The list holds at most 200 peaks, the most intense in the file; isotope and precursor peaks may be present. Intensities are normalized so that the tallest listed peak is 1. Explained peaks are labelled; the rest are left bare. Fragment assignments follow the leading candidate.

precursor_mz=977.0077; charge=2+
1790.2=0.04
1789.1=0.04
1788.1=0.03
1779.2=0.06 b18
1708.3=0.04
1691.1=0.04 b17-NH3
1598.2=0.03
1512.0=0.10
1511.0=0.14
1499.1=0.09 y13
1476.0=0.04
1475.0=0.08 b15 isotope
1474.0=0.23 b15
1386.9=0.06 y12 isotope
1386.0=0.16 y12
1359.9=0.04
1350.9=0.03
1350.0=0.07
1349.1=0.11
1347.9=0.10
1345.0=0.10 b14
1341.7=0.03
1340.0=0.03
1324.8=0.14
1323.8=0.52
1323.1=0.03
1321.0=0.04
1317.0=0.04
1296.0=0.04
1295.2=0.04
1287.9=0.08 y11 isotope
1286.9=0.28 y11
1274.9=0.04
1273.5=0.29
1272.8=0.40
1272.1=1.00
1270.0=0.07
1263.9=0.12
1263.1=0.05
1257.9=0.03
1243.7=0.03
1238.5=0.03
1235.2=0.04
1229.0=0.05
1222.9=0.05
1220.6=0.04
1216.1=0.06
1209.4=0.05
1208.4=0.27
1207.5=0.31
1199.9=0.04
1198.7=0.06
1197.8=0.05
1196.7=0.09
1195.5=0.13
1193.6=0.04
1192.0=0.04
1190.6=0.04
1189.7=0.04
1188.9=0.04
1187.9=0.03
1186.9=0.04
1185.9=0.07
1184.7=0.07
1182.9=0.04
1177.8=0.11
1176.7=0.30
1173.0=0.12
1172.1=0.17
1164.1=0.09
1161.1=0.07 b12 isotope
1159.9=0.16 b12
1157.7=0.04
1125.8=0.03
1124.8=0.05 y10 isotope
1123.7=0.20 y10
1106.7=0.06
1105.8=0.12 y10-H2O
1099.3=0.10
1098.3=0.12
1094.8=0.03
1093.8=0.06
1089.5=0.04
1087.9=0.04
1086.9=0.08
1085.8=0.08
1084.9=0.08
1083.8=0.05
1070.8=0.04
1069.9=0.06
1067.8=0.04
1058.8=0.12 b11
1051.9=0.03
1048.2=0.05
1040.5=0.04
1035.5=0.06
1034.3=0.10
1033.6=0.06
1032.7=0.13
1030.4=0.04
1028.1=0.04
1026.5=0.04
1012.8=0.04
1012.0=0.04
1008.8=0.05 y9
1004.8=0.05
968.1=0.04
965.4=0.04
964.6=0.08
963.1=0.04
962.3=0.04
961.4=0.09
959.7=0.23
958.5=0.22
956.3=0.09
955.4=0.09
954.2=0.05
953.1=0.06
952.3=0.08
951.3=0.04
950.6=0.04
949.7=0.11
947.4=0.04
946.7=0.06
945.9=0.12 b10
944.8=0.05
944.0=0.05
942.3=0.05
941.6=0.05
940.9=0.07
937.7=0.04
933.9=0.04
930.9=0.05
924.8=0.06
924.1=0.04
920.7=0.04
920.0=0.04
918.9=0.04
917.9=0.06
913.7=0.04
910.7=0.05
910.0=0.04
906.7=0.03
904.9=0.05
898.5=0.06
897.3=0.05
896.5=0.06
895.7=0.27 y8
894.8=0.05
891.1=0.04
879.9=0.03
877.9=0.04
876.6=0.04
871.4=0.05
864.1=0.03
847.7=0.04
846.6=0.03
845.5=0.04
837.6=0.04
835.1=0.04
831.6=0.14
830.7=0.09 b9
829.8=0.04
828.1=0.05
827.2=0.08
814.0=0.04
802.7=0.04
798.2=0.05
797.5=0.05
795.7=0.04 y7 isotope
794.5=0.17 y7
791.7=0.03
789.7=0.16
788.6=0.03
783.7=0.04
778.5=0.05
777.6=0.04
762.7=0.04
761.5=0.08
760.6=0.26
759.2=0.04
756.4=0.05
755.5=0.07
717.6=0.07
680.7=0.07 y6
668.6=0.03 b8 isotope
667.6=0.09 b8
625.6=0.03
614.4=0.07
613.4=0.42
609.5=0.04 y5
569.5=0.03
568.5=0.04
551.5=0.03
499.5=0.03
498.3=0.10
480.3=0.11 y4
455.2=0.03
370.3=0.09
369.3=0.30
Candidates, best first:
#1 GAAAAIIVYDITNAESFAR | 99%
Modified residues: none
Formula: C87H137N23O28
Calculated mass: 1952.0003 Da
Error: +0.3 ppm
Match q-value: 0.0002
Taxon: Selaginella moellendorffii
Measured neutral mass: 1952.001 Da

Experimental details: The sample derives from Selaginella moellendorffii. Native extract in Tris/NaCl/NP40 buffer; SEC or triple-column ion exchange (PolyWax, PolyWax, PolyCAT) HPLC fractionation; SP3 or ultrafiltration buffer exchange, reduction/alkylation, trypsin digest, C18 desalting; 75 min data-dependent LC-MS/MS on Orbitrap Fusion/Lumos. The proteins had been digested by trypsin. Tandem mass spectra were obtained on Orbitrap Fusion Lumos. Fragment tolerance: 0.5 m/z.